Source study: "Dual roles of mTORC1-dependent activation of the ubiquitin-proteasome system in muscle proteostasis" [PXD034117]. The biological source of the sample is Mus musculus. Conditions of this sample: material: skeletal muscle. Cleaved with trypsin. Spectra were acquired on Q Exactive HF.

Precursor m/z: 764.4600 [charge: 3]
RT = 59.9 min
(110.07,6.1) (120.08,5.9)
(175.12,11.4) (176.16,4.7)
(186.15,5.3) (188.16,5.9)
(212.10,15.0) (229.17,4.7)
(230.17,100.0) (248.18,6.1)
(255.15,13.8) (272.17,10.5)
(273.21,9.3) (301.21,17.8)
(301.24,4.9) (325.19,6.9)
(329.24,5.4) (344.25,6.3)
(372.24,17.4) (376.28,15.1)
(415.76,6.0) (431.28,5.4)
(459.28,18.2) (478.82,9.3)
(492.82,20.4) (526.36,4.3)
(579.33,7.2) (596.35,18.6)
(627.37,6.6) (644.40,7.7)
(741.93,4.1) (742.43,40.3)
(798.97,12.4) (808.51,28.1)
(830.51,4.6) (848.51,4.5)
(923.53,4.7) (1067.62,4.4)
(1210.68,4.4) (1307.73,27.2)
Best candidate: (+229.16)-AASPAK(+229.16)PSSLDLVPNLPR - very strong
Modifications: a TMT 6/10/11-plex tag on the N-terminus and a TMT 6/10/11-plex tag on K6 | Error: +7.3 ppm | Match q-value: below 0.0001 | Organism: Mus musculus | Precursor neutral mass: 2290.358 Da
Interpreted peaks:
175.12 y1
212.10 PN internal
230.17 cleaved tag
255.15 y2-NH3
272.17 y2
273.21 a1
301.21 b1
325.19 PNL internal
344.25 a2
372.24 b2
431.28 a3
459.28 b3
492.82 b6²⁺
526.36 PAK(+229.16) internal
579.33 y5-NH3
596.35 y5
627.37 b5
742.43 b11²⁺
798.97 b12²⁺
808.51 y7
848.51 b13²⁺
923.53 y8
1210.68 y11
1307.73 y12